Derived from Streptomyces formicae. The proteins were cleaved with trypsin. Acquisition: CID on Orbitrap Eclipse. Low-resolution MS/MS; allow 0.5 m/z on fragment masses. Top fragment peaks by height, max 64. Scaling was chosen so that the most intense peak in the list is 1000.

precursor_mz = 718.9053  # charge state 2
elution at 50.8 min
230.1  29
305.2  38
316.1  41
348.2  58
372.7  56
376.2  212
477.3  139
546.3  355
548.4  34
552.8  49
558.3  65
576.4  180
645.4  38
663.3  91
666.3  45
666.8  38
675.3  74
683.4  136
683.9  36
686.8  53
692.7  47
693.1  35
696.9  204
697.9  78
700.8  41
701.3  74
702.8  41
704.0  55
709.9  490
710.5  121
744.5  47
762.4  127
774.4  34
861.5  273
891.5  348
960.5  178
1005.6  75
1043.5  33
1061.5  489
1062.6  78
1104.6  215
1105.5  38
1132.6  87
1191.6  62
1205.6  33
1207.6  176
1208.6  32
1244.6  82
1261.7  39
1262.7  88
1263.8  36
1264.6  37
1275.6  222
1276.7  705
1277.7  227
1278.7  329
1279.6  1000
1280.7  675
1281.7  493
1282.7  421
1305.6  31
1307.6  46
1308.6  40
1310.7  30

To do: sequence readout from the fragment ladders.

The precursor ion (m/z 718.9053, charge 2+) has a neutral mass of 1435.796 Da.

y series, read from the C-terminus, beginning at water plus a proton (19.018):
y 546.3: +527.3 = a gap of unknown composition
y 675.3: +129.0 = E
y 774.4: +99.1 = V
y 861.5: +87.1 = S
y 960.5: +99.0 = V
y 1061.5: +101.0 = T
Going from the last y ion to the whole peptide (MH+): 375.3 = A with the terminal +304.21

Stepping through the b ions from the N-terminus, beginning from a proton (1.007):
b1 376.2: +375.2 = A with the terminal +304.21
b2 477.3: +101.1 = T
b3 576.4: +99.1 = V
b4 663.3: +86.9 = S
b5 762.4: +99.1 = V
b6 891.5: +129.1 = E
b7 1005.6: +114.1 = N
b8 1104.6: +99.0 = V
b9 1191.6: +87.0 = S
b10 1262.7: +71.1 = A
MH+ minus water minus the last b ion: 156.1 = R

The matched peptide is (+304.21)-ATVSVENVSAR, calculated mass 1435.796 Da.

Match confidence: 99%
Interpreted peaks: p-H2O 2+ at 709.9; y10 at 1061.5; y5 at 546.3; b6 at 891.5; y8 at 861.5; b8 at 1104.6; b1 at 376.2; b3 at 576.4; y9 at 960.5; b2 at 477.3; b5 at 762.4; b4 at 663.3; b10 at 1262.7; b10-H2O at 1244.6; y10 M+1 at 1062.6; b7 at 1005.6; y6 at 675.3; b3-H2O at 558.3; b9 at 1191.6; a1 at 348.2; b5-H2O at 744.5; y3-NH3 at 316.1; b4-H2O at 645.4; b8 M+1 at 1105.5; b10 M+1 at 1263.8; a3 at 548.4; y7 at 774.4; y10-H2O at 1043.5